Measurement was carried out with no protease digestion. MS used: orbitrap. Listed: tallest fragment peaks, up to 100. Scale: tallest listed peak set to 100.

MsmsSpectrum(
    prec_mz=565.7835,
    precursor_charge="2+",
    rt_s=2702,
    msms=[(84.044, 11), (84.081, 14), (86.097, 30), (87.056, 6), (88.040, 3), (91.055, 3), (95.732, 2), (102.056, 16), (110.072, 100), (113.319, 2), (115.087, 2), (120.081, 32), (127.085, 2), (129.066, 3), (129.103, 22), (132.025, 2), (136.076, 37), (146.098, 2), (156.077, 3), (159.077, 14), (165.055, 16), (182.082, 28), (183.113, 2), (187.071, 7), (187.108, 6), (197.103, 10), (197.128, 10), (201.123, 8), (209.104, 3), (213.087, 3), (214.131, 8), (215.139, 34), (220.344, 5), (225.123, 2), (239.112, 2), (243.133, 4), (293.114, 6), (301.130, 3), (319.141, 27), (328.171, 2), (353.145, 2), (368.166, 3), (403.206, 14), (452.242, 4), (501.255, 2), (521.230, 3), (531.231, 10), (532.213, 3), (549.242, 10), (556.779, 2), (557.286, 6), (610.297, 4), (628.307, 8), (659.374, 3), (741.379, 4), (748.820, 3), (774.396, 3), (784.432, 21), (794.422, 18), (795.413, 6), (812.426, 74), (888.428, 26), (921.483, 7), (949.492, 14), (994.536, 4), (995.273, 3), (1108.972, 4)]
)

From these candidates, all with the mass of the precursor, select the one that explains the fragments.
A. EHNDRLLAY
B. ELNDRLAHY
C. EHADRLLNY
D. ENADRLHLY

B

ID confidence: very strong
Labelled peaks: 84.04 -> Imm-E-H2O, 86.10 -> Imm-L/I, 87.06 -> Imm-N, 88.04 -> Imm-D, 102.06 -> a1, 110.07 -> Imm-H, 136.08 -> Imm-Y, 182.08 -> y1, 209.10 -> internal AH, 215.14 -> a2, 225.12 -> b2-H2O, 243.13 -> b2, 301.13 -> y2-H2O, 319.14 -> y2, 501.26 -> y8²⁺, 556.78 -> parent-H2O²⁺, 610.30 -> b5-H2O, 628.31 -> b5, 659.37 -> y5, 741.38 -> b6, 774.40 -> y6, 784.43 -> a7, 794.42 -> b7-H2O, 795.41 -> b7-NH3, 812.43 -> b7, 888.43 -> y7, 949.49 -> b8